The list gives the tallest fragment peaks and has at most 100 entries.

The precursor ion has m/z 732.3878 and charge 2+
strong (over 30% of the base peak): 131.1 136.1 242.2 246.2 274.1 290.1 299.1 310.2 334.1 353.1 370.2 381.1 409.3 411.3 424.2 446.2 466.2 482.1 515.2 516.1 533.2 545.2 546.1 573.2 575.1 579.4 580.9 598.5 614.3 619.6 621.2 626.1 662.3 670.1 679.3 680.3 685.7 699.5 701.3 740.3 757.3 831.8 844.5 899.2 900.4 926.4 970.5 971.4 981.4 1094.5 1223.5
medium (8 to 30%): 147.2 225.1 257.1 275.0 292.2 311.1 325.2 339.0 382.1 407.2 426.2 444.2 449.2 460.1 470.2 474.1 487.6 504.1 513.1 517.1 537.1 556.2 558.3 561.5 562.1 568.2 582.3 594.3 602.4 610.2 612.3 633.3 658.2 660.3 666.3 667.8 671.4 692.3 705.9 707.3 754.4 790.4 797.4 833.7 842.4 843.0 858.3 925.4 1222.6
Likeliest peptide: IQGAIC[+57.0215]NQGIVYK
Estimated confidence: near certain
Alternatives: none
Formula: C64H106N18O19S
Theoretical neutral mass: 1462.7602 Da
Precursor mass error: +0.6 ppm
Explained intensity: 18%
Cleavages seen: 10 of 12
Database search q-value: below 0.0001
Precursor neutral mass: 1462.761 Da
Residues whose order the peaks leave open: I1-Q2, G9-I10
Fragment matches: y8 at 981.4; b3 at 299.1; y5 at 579.4; b2 at 242.2; y3 at 409.3; y9 at 1094.5; immonium Y at 136.1; b4-NH3 at 353.1; y7++ at 411.3; b4 at 370.2; y2 at 310.2; y2-H2O at 292.2; b2-NH3 at 225.1; y11 at 1222.6; b9-NH3 at 925.4; y1 at 147.2; y6 at 707.3

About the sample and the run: The sample under study is from Trichodesmium erythraeum IMS101. Recorded for this sample: strain: IMS101. The peptides come from proteins digested with trypsin. Measured on Orbitrap Fusion. Fragments were measured at unit resolution, so match them within 0.5 m/z.